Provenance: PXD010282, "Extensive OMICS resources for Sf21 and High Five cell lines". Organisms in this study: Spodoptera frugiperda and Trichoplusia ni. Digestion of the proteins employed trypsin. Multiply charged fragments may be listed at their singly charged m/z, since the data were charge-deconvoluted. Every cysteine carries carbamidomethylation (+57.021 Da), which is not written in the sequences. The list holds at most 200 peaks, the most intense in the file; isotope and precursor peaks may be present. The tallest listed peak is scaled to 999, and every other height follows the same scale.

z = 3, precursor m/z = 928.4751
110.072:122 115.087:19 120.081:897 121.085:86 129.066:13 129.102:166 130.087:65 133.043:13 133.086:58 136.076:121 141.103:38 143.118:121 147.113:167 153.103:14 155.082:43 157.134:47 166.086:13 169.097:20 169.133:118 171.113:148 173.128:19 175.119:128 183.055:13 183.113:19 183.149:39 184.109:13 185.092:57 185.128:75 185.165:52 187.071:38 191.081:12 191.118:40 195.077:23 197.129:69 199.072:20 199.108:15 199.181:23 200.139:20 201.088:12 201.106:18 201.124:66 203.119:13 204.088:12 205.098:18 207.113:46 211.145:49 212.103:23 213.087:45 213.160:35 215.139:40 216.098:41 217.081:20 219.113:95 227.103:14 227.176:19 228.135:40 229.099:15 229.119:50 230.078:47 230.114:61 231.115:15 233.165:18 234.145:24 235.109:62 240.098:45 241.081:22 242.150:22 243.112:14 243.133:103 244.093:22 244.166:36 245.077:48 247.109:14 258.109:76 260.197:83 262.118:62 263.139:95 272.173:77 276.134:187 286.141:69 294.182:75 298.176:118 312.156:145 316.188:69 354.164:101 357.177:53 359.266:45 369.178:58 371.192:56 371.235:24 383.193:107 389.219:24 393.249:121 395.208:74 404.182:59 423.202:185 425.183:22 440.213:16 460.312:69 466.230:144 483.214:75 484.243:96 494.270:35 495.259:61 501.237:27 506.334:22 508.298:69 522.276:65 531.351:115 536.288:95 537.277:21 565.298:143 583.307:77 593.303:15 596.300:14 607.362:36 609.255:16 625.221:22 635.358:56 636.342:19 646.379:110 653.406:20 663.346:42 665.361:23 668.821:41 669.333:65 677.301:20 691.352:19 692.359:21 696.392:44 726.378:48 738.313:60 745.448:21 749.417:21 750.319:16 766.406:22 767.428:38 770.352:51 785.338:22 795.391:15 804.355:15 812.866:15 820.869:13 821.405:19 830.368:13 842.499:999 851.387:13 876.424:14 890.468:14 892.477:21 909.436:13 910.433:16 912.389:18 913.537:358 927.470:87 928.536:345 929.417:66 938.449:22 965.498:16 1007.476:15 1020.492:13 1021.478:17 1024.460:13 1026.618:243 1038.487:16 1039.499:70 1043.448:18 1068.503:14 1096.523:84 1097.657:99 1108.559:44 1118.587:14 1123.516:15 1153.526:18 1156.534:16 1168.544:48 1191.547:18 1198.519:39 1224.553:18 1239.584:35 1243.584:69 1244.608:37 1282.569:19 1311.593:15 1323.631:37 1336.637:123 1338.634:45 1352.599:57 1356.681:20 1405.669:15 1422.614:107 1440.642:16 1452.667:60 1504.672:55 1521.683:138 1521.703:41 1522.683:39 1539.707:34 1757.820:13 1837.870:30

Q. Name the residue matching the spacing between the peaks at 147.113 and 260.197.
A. A gap of 113.084 fits leucine or isoleucine (L/I), residue mass 113.084.

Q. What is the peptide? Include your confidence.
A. VADNTTLLHNDEESFALAPVDATVLK 99%

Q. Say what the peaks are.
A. 110.07 [immonium H], 120.08 [immonium F], 121.09 [immonium F iso1], 129.10 [y1-H2O], 130.09 [y1-NH3], 141.10 [internal-AP-CO], 143.12 [a2], 147.11 [y1], 153.10 [b2-H2O], 157.13 [internal-AL-CO], 169.10 [internal-AP], 169.13 [internal-PV-CO], 171.11 [b2], 173.13 [internal-TV-CO], 183.11 [internal-TV-H2O], 185.13 [internal-AL], 185.17 [internal-VL-CO], 187.07 [internal-AD], 191.12 [internal-FA-CO], 197.13 [internal-PV], 199.07 [internal-ES-H2O], 199.18 [internal-LL-CO], 201.12 [internal-TV], 207.11 [internal-SF-CO], 213.16 [internal-VL], 215.14 [internal-TL], 216.10 [internal-NT], 217.08 [internal-ES], 219.11 [internal-FA], 227.18 [internal-LL], 230.08 [internal-DN], 235.11 [internal-SF], 245.08 [internal-DE], 260.20 [y2], 286.14 [b3], 298.18 [internal-TTL-H2O], 312.16 [internal-PVD], 316.19 [internal-TTL], 359.27 [y3], 383.19 [internal-APVD], 460.31 [y4], 484.24 [internal-PVDAT], 531.35 [y5], 583.31 [internal-PVDATV], 646.38 [y6], 745.45 [y7], 770.35 [b14++], 842.50 [y8], 913.54 [y9], 965.50 [b9], 1026.62 [y10], 1097.66 [y11], 1323.63 [b12], 1452.67 [b13], 1521.68 [b14-H2O], 1522.68 [b14-H2O iso1], 1539.71 [b14]

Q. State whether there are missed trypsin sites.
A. It has none.